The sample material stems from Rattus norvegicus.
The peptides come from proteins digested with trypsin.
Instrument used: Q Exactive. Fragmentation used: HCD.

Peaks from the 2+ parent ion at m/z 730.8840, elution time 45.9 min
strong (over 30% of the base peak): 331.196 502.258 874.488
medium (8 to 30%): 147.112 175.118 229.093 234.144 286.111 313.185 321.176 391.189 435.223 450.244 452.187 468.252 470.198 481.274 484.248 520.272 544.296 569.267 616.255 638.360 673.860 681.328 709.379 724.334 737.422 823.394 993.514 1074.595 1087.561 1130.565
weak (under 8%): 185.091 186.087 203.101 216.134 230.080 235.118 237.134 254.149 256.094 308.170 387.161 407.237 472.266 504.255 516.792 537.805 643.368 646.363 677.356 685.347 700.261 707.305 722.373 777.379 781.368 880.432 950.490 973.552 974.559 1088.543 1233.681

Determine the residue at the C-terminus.
It is lysine (K).

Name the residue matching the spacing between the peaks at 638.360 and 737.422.
The peaks are 99.062 apart, matching valine (V) with residue mass 99.068.

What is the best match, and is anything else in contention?
(carb)-ANGTTVHVGIHPSK (probable)

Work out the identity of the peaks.
147.112 y1; 185.091 internal PS; 203.101 internal TT; 216.134 y2-H2O; 229.093 b2; 234.144 y2; 235.118 internal HP; 237.134 internal VH; 286.111 b3; 308.170 internal GIH; 313.185 y3-H2O; 331.196 y3; 387.161 b4; 407.237 internal HVGI; 450.244 y4-H2O; 468.252 y4; 470.198 b5-H2O; 537.805 y10 2+; 569.267 b6-H2O; 638.360 y6; 673.860 y13 2+; 707.305 b7-NH3; 722.373 prec-NH3 2+; 724.334 b7; 737.422 y7; 823.394 b8; 874.488 y8; 880.432 b9; 973.552 y9; 974.559 y9 M+1; 993.514 b10; 1074.595 y10; 1130.565 b11

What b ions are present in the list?
b2, b3, b4, b7, b8, b9, b10 and b11.

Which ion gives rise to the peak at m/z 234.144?
What appears at m/z 234.144 is y2, namely the last 2 residues (SK), charge 1+.

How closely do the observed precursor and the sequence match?
+0.2 ppm, based on a calculated m/z of 730.8839.